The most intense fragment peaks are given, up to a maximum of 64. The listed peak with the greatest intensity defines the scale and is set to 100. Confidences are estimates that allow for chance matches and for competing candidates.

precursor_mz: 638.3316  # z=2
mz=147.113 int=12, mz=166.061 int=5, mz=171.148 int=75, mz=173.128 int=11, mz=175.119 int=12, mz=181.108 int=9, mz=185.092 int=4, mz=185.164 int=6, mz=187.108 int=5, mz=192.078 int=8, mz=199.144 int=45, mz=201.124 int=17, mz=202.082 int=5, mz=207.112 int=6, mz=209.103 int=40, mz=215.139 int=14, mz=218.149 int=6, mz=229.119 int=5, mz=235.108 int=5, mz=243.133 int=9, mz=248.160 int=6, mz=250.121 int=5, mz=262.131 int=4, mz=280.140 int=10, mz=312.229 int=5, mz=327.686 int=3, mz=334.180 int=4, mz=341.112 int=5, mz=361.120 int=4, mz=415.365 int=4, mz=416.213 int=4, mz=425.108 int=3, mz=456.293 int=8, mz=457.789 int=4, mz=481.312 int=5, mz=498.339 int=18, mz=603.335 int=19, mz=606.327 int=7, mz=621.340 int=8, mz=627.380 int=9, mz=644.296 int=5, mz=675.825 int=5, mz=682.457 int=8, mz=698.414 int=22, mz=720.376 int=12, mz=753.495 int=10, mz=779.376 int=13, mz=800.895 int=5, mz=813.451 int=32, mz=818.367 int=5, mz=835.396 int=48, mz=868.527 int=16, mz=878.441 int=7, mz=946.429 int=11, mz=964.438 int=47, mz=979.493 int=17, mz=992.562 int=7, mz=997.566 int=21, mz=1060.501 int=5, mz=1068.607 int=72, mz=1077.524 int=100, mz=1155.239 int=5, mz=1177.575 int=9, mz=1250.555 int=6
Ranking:
1) VVLEDNMNLTK, 0.99
Molecular formula: C54H94N14O19S; Monoisotopic mass: 1274.6540 Da; Precursor error: -4.2 ppm; Explained intensity: 44%; Bond coverage: 7 of 10; Source protein: (thale cress) hypothetical protein (At1g16520, A0A178W1A5); Protein positions: 85-95; Protein's organism: Arabidopsis thaliana; Measured neutral mass: 1274.649 Da; Residues the ladder does not order: M7-L9
Explained peaks:
147.113 → y1
171.148 → a2
199.144 → b2
215.139 → internal-LT
243.133 → internal-LE
248.160 → y2
312.229 → b3
361.120 → internal-DNM
606.327 → y5
720.376 → y6
818.367 → y7-17
835.396 → y7
946.429 → y8-18
964.438 → y8
1060.501 → y9-17
1077.524 → y9

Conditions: The sample was obtained from Arabidopsis thaliana. The study asks how the disordered TPLATE complex subunits AtEH1 and AtEH2 drive biomolecular condensation during clathrin-mediated endocytosis in plants. Proximity labelling with AtEH1 fused to TurboID in Arabidopsis cell suspension cultures identified proximal proteins, compared against a large set of TurboID experiments with unrelated baits. Sample conditions: strain: PSB-D; material: cell suspension culture. Proteins were subjected to digestion with trypsin. Data acquired on Q Exactive.